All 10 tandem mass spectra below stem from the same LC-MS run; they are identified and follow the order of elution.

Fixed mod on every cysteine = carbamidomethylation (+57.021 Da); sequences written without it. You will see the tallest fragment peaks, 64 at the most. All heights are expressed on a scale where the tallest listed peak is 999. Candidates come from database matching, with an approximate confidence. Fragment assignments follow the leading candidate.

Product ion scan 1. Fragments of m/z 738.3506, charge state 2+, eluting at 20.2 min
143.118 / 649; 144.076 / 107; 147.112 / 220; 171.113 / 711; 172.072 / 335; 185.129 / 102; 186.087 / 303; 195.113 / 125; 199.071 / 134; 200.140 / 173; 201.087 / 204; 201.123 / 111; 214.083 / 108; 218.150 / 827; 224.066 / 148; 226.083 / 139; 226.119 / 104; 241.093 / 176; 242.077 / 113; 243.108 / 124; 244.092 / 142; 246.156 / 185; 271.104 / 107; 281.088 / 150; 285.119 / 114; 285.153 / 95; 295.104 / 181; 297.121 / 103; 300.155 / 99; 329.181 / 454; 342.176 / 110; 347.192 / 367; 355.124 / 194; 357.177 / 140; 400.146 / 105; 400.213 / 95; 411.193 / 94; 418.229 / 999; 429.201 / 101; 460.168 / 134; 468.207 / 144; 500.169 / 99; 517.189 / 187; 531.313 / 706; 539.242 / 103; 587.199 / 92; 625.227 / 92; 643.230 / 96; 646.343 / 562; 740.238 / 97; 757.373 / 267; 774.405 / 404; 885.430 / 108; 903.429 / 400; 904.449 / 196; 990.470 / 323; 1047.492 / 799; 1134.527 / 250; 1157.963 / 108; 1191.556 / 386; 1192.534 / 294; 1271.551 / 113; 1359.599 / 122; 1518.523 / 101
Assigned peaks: 147.112 is y1 +K, 218.150 is y2 +A, 347.192 is y3 +E, 418.229 is y4 +A, 531.313 is y5 +I, 646.343 is y6 +D, 774.405 is y7 +Q, 990.470 is y9 +SE, 1047.492 is y10 +G, 1134.527 is y11 +S, 1191.556 is y12 +G, 171.113 is b2 +VA, 285.153 is b3 +N, 342.176 is b4 +G, 200.140 is y2-18, 201.123 is y2-17, 329.181 is y3-18, 400.213 is y4-18, 757.373 is y7-17, 885.430 is y8-18, 1359.599 is y14-17, 411.193 is b5-18, 143.118 is a2, 144.076 is internal-NG-28, 172.072 is internal-NG, 185.129 is internal-IA, 186.087 is internal-AN, 201.087 is internal-AE, 243.108 is internal-ANG, 244.092 is internal-QD, 300.155 is internal-DIA, 357.177 is internal-QDI, 460.168 is internal-SEQD
Peptide call: VANGSGSEQDIAEAK (confidence 0.99)
PTMs: none
Theoretical neutral mass: 1474.6900 Da
Bonds covered: 12 of 14
Taxon: Madurella mycetomatis

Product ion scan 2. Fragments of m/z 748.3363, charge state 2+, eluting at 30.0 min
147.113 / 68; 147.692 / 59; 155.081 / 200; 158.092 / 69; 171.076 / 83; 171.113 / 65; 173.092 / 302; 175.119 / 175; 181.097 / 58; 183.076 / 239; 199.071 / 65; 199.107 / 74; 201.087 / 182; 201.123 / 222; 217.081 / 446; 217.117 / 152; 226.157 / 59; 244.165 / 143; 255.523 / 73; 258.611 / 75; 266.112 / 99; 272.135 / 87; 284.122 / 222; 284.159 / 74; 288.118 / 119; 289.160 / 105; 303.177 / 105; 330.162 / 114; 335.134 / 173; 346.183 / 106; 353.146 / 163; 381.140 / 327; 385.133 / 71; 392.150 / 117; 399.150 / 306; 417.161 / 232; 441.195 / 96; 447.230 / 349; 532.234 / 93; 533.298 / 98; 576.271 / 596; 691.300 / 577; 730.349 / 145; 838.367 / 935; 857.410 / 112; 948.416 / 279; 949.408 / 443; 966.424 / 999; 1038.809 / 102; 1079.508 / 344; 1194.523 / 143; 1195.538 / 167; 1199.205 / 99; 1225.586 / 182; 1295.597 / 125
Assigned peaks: 175.119 is y1 +R, 289.160 is y2 +N, 346.183 is y3 +G, 447.230 is y4 +T, 576.271 is y5 +E, 691.300 is y6 +D, 838.367 is y7 +F, 966.424 is y8 +Q, 1079.508 is y9 +I, 201.087 is b2 +EA, 417.161 is b4 +TD, 158.092 is y1-17, 272.135 is y2-17, 948.416 is y8-18, 949.408 is y8-17, 183.076 is b2-18, 284.122 is b3-18, 399.150 is b4-18, 173.092 is a2, 199.071 is internal-TD-18, 217.081 is internal-TD, 288.118 is internal-ATD
Peptide call: EATDIQFDETGNR (confidence 0.99)
PTMs: none
Theoretical neutral mass: 1494.6587 Da
Bonds covered: 10 of 12
Taxon: Madurella mycetomatis

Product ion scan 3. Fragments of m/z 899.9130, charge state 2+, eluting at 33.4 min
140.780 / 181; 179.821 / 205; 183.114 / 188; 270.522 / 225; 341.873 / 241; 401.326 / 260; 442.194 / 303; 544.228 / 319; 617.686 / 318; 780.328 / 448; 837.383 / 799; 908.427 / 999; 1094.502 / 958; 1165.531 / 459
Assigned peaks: 837.383 is y7, 908.427 is y8 +A, 1094.502 is y9 +W, 1165.531 is y10 +A
Peptide call: LDSGNFAWASEGCTRK (confidence 0.90)
PTMs: only the fixed ones
Theoretical neutral mass: 1797.8104 Da
Bonds covered: 4 of 15
Taxon: Madurella mycetomatis

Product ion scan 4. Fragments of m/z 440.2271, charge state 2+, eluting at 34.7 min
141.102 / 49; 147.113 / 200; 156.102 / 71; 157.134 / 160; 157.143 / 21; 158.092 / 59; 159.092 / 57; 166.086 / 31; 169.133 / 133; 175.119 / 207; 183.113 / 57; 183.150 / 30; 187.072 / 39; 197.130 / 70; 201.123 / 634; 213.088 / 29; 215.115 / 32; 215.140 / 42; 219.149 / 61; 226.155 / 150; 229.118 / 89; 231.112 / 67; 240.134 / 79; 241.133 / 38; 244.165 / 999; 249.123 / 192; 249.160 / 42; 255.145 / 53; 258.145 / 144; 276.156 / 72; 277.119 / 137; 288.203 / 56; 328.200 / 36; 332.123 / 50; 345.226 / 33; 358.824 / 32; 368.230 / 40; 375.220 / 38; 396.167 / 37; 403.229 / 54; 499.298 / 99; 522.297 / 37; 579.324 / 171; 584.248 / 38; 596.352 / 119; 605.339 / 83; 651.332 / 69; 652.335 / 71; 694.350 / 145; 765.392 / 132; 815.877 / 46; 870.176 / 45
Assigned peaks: 147.113 is y1 +K, 276.156 is y2 +E, 375.220 is y3 +V, 522.297 is y4 +F, 651.332 is y5 +E, 229.118 is b2 +DI, 258.145 is y2-18, 201.123 is a2
Peptide call: DIEFVEK (confidence 0.98)
PTMs: none
Theoretical neutral mass: 878.4385 Da
Bonds covered: 5 of 6
Taxon: Madurella mycetomatis

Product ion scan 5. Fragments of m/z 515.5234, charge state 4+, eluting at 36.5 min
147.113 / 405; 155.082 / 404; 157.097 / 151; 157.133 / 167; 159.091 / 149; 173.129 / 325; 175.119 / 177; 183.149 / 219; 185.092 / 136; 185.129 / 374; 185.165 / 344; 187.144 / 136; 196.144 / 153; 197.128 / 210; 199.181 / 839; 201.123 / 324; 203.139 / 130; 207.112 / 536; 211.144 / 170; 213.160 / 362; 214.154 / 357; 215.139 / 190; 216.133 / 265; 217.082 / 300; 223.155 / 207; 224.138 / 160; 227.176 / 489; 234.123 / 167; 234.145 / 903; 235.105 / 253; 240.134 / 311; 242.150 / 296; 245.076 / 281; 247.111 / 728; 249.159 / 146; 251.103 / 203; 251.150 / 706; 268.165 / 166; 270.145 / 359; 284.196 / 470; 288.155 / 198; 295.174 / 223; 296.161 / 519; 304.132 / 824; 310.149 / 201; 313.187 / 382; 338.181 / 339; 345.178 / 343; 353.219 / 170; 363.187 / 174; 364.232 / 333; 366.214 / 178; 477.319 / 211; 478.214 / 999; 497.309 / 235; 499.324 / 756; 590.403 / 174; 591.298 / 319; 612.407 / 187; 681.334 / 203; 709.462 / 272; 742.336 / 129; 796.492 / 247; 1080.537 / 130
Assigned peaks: 147.113 is y1 +K, 234.145 is y2 +S, 363.187 is y3 +E, 227.176 is b2 +II, 477.319 is b4 +LH, 590.403 is b5 +L, 216.133 is y2-18, 345.178 is y3-18, 199.181 is a2
Peptide call: IILHLKDEQTDYLNESK (confidence 0.90)
PTMs: none
Theoretical neutral mass: 2058.0633 Da
Bonds covered: 6 of 16
Taxon: Madurella mycetomatis

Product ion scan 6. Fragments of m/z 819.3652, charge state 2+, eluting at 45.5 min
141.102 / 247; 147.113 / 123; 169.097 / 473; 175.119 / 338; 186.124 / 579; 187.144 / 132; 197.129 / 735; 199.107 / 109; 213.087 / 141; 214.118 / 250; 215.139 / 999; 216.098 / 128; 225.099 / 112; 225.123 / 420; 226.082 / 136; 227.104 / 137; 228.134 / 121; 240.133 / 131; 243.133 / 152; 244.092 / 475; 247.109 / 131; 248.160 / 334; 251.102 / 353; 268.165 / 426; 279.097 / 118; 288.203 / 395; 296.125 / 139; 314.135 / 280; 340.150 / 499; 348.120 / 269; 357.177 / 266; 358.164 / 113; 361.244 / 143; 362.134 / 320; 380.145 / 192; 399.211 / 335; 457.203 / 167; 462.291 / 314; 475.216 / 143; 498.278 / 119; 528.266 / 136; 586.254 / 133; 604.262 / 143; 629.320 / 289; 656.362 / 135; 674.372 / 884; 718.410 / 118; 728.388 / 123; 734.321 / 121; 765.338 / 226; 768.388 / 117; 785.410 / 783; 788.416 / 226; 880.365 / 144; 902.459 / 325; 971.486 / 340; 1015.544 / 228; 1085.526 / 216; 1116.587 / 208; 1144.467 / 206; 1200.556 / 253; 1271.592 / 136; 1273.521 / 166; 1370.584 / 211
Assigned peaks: 175.119 is y1 +R, 288.203 is y2 +L, 765.338 is y6, 880.365 is y7 +D, 1144.467 is y9 +TY, 1273.521 is y10 +E, 734.321 is y12^2+ +PP, 268.165 is b3 +AVP
Peptide call: AVPPETYDAMCDLR (confidence 0.90)
PTMs: only the fixed ones
Theoretical neutral mass: 1636.7225 Da
Bonds covered: 8 of 13
Taxon: Madurella mycetomatis
Likely co-fragmented peptide: DSYADNWGVMVSHR (2+, m/z 818.86): 399.211 is y3, 498.278 is y4, 629.320 is y5, 728.388 is y6, 785.410 is y7, 971.486 is y8, 1085.526 is y9, 1200.556 is y10, 1271.592 is y11

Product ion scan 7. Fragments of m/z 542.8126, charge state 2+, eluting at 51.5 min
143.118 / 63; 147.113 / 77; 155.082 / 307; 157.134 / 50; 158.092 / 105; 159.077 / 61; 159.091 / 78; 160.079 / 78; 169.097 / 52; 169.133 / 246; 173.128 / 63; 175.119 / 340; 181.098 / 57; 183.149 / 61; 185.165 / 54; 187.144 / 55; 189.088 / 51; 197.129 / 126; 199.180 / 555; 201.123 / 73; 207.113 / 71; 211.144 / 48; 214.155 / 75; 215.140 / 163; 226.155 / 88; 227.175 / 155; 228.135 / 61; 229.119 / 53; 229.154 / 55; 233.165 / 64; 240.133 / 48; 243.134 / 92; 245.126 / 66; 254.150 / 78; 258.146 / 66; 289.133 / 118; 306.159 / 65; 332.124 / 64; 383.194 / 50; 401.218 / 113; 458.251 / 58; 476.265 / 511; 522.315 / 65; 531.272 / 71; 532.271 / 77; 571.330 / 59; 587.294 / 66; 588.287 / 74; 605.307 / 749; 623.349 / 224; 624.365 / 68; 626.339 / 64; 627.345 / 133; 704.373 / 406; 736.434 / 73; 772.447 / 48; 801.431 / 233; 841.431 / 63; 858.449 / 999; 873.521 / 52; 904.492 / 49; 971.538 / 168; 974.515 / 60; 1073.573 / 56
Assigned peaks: 175.119 is y1 +R, 306.159 is y2 +M, 476.265 is y4 +GI, 605.307 is y5 +E, 704.373 is y6 +V, 801.431 is y7 +P, 401.218 is y7^2+, 858.449 is y8 +G, 971.538 is y9 +L, 227.175 is b2 +LL, 158.092 is y1-17, 289.133 is y2-17, 458.251 is y4-18, 587.294 is y5-18, 588.287 is y5-17, 841.431 is y8-17, 199.180 is a2, 155.082 is internal-GP, 169.133 is internal-PV-28, 197.129 is internal-PV, 201.123 is internal-VE-28, 229.119 is internal-VE, 254.150 is internal-GPV, 383.194 is internal-GPVE
Peptide call: LLGPVEGIMR (confidence 0.99)
PTMs: none
Theoretical neutral mass: 1083.6111 Da
Bonds covered: 8 of 9
Taxon: Madurella mycetomatis

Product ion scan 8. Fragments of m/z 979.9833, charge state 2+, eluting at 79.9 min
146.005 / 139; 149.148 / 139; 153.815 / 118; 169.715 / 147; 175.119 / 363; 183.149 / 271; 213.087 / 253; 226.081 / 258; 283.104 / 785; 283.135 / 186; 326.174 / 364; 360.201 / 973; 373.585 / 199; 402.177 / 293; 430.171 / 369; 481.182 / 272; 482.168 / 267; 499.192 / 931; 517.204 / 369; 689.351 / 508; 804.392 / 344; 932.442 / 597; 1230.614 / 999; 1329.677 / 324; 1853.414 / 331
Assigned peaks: 175.119 is y1 +R, 360.201 is y3 +GQ, 689.351 is y6 +ITD, 804.392 is y7 +D, 932.442 is y9 +GA, 1230.614 is y12 +GIQ, 1329.677 is y13 +V, 226.081 is b2 +(-17.03)-QN, 283.104 is b3 +G, 430.171 is b4 +F, 517.204 is b5 +S, 499.192 is b5-18, 402.177 is a4
Peptide call: (-17.03)-QNGFSLVGIQGADITDGQR (confidence 0.99)
PTMs: cyclisation to pyroglutamate on the N-terminus
Theoretical neutral mass: 1957.9494 Da
Bonds covered: 11 of 18
Taxon: Madurella mycetomatis

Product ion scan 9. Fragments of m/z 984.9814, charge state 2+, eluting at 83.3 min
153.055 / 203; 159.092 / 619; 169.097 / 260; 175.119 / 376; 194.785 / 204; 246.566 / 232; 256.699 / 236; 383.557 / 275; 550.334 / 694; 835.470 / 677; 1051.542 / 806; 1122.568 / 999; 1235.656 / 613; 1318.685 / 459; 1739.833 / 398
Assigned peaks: 175.119 is y1 +R, 550.334 is y4 +YLV, 835.470 is y7 +VAD, 1051.542 is y9 +TD, 1122.568 is y10 +A, 1235.656 is y11 +L
Peptide call: AALTDDM(+15.99)LATDVADYLVR (confidence 0.90)
PTMs: oxidation on M7
Theoretical neutral mass: 1967.9510 Da
Bonds covered: 6 of 17

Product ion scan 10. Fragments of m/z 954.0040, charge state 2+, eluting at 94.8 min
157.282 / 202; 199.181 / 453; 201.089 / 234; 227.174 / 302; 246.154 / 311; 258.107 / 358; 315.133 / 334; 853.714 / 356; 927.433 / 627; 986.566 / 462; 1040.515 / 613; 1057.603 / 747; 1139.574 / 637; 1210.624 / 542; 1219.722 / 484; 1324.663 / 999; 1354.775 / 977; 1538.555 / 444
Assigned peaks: 927.433 is y8, 1040.515 is y9 +L, 1139.574 is y10 +V, 1210.624 is y11 +A, 1324.663 is y12 +N, 227.174 is b2 +LL, 199.181 is a2, 258.107 is internal-EQ
Peptide call: LLEQVNAVLGSFFQGER (confidence 0.90)
PTMs: none
Theoretical neutral mass: 1905.9949 Da
Bonds covered: 6 of 16

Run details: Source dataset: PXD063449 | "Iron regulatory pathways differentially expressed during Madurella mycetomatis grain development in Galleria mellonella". The sample originates from Madurella mycetomatis. The sample: strain: MM55; material: mycelia; treatment: iron limitation; time: 7 days; medium: iron-deplete yeast nitrogen base with glucose and glutamine, pH 6.5; extract: SDS lysate, FASP tryptic digest. The protease used was trypsin. The peptide ions were fragmented by HCD; the mass spectrometer was Q Exactive.